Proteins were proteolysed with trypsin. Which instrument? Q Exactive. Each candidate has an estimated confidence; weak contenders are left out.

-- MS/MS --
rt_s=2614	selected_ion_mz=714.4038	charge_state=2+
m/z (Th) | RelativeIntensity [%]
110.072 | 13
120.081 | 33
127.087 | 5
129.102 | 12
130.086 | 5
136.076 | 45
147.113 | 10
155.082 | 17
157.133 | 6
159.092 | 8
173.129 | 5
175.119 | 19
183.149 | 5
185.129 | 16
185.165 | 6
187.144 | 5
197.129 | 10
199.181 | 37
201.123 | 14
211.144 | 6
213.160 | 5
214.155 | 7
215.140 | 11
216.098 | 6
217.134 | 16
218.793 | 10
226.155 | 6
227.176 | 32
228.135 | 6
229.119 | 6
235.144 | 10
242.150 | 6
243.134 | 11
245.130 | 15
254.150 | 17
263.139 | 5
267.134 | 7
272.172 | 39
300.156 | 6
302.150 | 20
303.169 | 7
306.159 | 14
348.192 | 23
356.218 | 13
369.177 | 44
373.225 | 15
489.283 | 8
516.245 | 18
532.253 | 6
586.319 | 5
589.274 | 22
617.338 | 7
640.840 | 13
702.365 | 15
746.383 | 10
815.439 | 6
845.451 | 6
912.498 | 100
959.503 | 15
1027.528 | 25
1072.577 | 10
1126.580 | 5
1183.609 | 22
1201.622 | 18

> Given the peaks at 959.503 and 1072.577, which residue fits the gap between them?
The two peaks differ by 113.074; this matches leucine or isoleucine (L/I), residue mass 113.084.

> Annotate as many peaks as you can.
mz,ion
129.10,y1-H2O
130.09,y1-NH3
147.11,y1
159.09,imm. W
199.18,a2
227.18,b2
356.22,b3
489.28,y4
617.34,y5
746.38,y6
845.45,y7
959.50,y8
1072.58,y9
1183.61,y10-H2O
1201.62,y10

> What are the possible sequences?
ILEINVEQGWVK - 0.90
Likely interfering peptide: FPGVDPILGPEMR [z=2] - y1 175.12, b2 245.13, b3 302.15, y2 306.16, b5 516.25, y4 532.25, y5 589.27, y6 702.37, y7 815.44, y8 912.50, y9 1027.53